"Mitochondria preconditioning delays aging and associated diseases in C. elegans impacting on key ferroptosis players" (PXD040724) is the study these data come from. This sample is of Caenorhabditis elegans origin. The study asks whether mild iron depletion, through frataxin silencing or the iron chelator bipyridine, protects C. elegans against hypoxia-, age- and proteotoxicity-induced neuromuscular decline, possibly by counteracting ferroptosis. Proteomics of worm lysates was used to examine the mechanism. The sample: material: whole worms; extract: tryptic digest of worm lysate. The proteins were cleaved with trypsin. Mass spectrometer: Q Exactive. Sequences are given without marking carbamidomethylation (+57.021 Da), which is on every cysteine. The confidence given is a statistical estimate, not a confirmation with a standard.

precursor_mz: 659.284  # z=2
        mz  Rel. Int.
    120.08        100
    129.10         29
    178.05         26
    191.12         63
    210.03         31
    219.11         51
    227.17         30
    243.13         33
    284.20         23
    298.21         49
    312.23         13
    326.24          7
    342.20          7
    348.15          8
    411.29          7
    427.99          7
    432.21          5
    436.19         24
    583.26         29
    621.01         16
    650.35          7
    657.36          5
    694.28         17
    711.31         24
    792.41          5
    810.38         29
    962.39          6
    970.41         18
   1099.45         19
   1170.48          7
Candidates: {"FAECVQFCEK": 0.99}
Modifications: only the fixed ones; Formula: C57H84N14O18S2; Monoisotopic mass: 1316.5529 Da; Intensity explained: 60%; Protein's organism: Caenorhabditis elegans; Precursor neutral mass: 1316.553 Da; Stretches of unproven order: C8-K10
Matched peaks: F immonium 120.08, y1-H2O 129.10, a2 191.12, b2 219.11, b3 348.15, y3 436.19, y4 583.26, y5-NH3 694.28, y5 711.31, y6 810.38, y7 970.41, y8 1099.45, y9 1170.48